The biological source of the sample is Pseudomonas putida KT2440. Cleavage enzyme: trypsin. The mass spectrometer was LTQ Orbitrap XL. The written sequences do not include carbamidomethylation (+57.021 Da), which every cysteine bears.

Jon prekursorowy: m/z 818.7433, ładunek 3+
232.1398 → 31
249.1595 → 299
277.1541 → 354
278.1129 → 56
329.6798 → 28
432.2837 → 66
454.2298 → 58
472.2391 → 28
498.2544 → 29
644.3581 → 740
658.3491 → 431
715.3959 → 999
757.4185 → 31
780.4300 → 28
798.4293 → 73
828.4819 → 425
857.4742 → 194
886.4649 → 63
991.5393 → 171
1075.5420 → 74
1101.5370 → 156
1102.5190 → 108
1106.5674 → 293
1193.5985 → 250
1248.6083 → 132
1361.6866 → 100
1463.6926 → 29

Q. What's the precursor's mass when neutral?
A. (m/z − 1.00728) × 3 = 2453.208 Da.

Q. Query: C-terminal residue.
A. Lysine, K.

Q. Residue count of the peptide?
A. It contains 21 residues.

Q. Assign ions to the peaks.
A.
249.1595,int. YI-CO
277.1541,int. YI
278.1129,int. YN
432.2837,y4
454.2298,b4-H2O
472.2391,b4
498.2544,int. PDTIA
644.3581,y6
715.3959,y7
780.4300,b7-H2O
798.4293,b7
828.4819,y8
991.5393,y9
1075.5420,b9
1106.5674,y10
1193.5985,y11
1361.6866,y12-H2O
1463.6926,b12

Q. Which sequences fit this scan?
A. EDKVLNVYNWSDYIAPDTIAK
Match confidence: almost certain

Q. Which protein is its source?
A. Spermidine/putrescine ABC transporter-periplasmic subunit (spuD, Q88CJ9), residues 24 to 44.

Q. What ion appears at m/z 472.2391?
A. That's b4 at m/z 472.2391, in other words the first 4 residues (EDKV), charge 1+.